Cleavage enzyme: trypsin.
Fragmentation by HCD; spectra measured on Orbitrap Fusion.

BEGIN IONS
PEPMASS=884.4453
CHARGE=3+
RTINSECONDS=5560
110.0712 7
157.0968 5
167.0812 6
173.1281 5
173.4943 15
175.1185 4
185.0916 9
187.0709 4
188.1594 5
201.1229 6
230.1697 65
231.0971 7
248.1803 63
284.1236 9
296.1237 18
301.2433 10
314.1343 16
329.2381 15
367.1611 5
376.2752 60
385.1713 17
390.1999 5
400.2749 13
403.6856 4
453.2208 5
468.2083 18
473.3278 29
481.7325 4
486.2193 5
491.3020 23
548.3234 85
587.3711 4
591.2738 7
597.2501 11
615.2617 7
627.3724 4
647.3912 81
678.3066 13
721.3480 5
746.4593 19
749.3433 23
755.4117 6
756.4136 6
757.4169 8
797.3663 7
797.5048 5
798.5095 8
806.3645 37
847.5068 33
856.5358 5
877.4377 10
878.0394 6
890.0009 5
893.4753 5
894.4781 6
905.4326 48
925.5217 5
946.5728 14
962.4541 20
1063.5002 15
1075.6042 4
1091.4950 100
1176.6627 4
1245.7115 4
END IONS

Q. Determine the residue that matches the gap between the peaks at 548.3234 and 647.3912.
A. Between the peaks lies a gap of 99.0678, matching valine (V), for which the residue mass is 99.0684.

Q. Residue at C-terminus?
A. Lysine [K].

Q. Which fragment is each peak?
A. 1091.4950 = b9; 548.3234 = y3; 647.3912 = y4; 230.1697 = tag ion; 376.2752 = y1; 905.4326 = b7; 806.3645 = b6; 847.5068 = y6; 749.3433 = b5; 491.3020 = y2; 962.4541 = b8; 746.4593 = y5; 296.1237 = internal EPS-H2O; 385.1713 = internal PSEA; 314.1343 = internal EPS; 1063.5002 = a9; 946.5728 = y7; 678.3066 = b4; 877.4377 = a7; 185.0916 = internal PS; 284.1236 = internal GEP; 615.2617 = internal PSEATE; 591.2738 = b3; 231.0971 = internal TE; 167.0812 = internal PS-H2O; 201.1229 = internal VT; 486.2193 = internal PSEAT; 173.1281 = internal VT-CO; 390.1999 = b1; 157.0968 = internal GV; 721.3480 = a5; 1176.6627 = y9; 187.0709 = internal GE

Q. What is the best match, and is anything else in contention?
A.
- [+229.1629]-C[+57.0215]SNSAGVGEPSEATEVTVVGDK[+229.1629]: very strong, 99%

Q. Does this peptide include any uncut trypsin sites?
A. The peptide contains none.

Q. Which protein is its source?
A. Myomesin-1 (MYOM1, A0A480KXA1), residues 682 to 703; the same sequence is also encoded elsewhere (other genes: 4).